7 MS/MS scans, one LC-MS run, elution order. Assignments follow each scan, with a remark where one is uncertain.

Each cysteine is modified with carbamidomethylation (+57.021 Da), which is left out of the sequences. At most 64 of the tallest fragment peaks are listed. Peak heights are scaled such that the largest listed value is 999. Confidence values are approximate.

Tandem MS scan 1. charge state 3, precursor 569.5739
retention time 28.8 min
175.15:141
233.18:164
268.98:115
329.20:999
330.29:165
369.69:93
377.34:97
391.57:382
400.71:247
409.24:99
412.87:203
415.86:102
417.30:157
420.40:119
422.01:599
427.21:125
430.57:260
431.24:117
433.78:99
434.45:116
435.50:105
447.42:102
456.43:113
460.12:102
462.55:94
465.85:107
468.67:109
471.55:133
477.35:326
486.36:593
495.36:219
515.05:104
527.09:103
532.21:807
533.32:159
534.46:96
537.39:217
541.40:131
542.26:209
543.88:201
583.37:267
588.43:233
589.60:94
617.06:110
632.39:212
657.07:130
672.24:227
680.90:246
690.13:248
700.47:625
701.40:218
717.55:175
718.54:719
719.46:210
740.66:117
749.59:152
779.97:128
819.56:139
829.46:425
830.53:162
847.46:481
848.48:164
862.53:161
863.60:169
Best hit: not identified

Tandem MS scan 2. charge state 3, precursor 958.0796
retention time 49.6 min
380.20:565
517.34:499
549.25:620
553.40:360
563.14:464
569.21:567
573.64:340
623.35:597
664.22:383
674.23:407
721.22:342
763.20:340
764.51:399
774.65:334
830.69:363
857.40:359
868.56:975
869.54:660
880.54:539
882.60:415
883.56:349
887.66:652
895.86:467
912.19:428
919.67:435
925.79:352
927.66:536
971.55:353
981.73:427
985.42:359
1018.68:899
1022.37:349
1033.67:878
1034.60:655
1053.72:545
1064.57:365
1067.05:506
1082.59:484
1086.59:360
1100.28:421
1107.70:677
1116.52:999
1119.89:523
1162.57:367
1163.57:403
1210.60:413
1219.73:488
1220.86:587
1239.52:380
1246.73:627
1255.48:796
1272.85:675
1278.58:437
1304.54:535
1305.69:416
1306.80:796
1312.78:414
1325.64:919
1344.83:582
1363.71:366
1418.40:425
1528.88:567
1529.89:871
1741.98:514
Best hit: unassigned

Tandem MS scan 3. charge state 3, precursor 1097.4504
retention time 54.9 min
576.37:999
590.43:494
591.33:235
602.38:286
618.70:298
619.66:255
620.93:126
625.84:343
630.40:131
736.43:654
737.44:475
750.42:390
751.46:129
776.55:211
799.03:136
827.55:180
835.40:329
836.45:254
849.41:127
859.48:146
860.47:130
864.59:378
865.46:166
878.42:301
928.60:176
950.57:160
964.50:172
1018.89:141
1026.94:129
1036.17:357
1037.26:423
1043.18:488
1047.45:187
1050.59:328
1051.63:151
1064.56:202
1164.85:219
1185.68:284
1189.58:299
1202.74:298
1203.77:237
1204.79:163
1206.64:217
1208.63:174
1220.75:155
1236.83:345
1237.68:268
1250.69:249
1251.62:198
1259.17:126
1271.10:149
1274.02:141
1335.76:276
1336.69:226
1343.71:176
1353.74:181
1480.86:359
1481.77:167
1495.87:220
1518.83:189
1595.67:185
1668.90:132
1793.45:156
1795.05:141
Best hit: unassigned

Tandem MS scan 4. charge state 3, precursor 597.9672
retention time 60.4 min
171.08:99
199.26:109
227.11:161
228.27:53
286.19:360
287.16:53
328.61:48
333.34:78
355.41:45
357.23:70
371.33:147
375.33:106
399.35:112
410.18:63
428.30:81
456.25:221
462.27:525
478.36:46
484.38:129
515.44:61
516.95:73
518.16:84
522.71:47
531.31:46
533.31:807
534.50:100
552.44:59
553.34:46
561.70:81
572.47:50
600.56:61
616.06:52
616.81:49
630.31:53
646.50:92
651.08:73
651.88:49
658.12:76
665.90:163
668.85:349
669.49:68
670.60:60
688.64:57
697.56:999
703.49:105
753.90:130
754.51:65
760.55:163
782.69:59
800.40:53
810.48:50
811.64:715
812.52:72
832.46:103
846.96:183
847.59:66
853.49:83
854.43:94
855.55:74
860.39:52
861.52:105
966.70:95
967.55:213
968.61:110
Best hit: VADLGPAADAEGGLASTVR plus a sodium ion in place of a proton (+21.982 Da), site not determined (confidence 90%)
Interpreted peaks: b2 at 171.08, b3 at 286.19, y3-18 at 357.23, a4 at 371.33, y3 at 375.33, b4 at 399.35, a5 at 428.30, b5 at 456.25, y4 at 462.27, y5-18 at 515.44, b11^2 at 516.95, y5 at 533.31, y5 13C at 534.50, b14^2 at 630.31, y6 at 646.50, b15^2 at 665.90, y14^2 at 668.85, y15^2 at 697.56, y7 at 703.49, y16^2 at 753.90, y8 at 760.55, y17^2 at 811.64, b9 at 832.46, y18^2 at 846.96

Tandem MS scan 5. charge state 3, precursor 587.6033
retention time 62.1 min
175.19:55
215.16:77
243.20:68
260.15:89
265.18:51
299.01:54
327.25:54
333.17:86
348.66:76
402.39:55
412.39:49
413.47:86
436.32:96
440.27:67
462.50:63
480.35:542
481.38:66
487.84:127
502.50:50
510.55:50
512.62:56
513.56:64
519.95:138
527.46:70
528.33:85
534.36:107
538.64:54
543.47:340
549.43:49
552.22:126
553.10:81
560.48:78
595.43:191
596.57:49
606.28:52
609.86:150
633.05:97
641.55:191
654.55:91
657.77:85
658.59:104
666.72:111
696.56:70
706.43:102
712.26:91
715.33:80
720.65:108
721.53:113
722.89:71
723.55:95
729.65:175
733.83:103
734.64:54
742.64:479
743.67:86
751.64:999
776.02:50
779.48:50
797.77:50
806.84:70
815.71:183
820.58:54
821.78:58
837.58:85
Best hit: MKGLIDEVNQDFTGR plus a calcium ion in place of two protons (+37.947 Da), site not determined (confidence 90%)
Interpreted peaks: y1 at 175.19, b2-17 at 243.20, b2 at 260.15, y3 at 333.17, b4-18 at 412.39, b7^2 at 413.47, y4 at 480.35, y4 13C at 481.38, b9^2 at 519.95, b5 at 543.47, y9^2 at 552.22, y5 at 595.43, y5 13C at 596.57, y10^2 at 609.86, b11^2 at 641.55, b6 at 658.59, y11^2 at 666.72, y6 at 723.55, y13-18^2 at 742.64, y13^2 at 751.64, y14^2 at 815.71, y7 at 837.58

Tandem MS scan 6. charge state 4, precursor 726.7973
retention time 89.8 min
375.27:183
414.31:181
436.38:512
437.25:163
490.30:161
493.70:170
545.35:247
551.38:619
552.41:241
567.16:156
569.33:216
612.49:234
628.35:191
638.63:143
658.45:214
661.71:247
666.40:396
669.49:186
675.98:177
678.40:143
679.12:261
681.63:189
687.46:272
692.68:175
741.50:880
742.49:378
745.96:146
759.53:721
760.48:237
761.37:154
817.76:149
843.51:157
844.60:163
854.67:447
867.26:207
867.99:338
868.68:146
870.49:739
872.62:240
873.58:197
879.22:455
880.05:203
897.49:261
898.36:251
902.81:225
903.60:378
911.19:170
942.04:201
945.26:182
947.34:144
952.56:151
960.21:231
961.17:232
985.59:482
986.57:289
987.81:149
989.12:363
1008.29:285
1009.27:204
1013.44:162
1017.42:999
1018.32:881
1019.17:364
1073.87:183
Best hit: LTYAYFIGGDAGDAFDGYDFGDDSSDK with a sodium ion in place of a proton (+21.982 Da); the site is not settled (confidence 40%)
Interpreted peaks: y4 at 436.38, y4 13C at 437.25, y5 at 551.38, y5 13C at 552.41, b5 at 612.49, y6 at 666.40, b6-18 at 741.50, b6-18 13C at 742.49, b6 at 759.53, b6 13C at 760.48, a7 at 844.60, y8 at 870.49, b7 at 872.62, b17^2 at 879.22, y18^2 at 960.21, y9 at 985.59

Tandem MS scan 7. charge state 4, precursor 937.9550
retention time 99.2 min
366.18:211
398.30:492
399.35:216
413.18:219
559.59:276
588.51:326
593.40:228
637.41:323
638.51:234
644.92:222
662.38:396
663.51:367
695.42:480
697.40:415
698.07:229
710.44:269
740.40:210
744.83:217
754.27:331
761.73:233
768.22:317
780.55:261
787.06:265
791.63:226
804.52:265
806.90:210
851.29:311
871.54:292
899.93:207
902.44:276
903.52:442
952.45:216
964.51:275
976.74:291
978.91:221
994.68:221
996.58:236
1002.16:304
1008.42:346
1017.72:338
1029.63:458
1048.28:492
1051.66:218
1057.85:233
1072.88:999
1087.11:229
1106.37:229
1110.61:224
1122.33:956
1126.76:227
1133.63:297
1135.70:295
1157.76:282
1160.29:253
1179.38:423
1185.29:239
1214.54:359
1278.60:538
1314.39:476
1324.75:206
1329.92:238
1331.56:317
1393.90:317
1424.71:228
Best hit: TGPAASTLSDGAAAEALVESSEVAVIGFFKDVESDSAK + a sodium ion in place of a proton (+21.982 Da) (site open) (confidence 40%)
Interpreted peaks: b5 at 398.30, y18^2 at 964.51, y19^2 at 1008.42, y30^3 at 1017.72, b12 at 1051.66, y20^2 at 1072.88, y21^2 at 1122.33, y23^2 at 1214.54, y24^2 at 1278.60, y25^2 at 1314.39, y12 at 1329.92, b16 at 1393.90, y13-18 at 1424.71

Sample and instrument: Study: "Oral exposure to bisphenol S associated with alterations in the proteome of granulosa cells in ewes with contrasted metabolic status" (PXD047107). Organism of origin: Ovis aries. The study examines how chronic oral bisphenol S exposure (0 or 50 µg/kg/day) affects the granulosa cell proteome of ewes on restricted or well-fed diets, in a 2x2 design with 4 pooled biological replicates per group. Experimental condition: strain: Ile-de-France; material: granulosa cells from preovulatory follicles; fraction: gel band 2. Enzyme: trypsin. The measurements were made on LTQ Orbitrap Velos. Fragment m/z values are accurate only to about 0.5.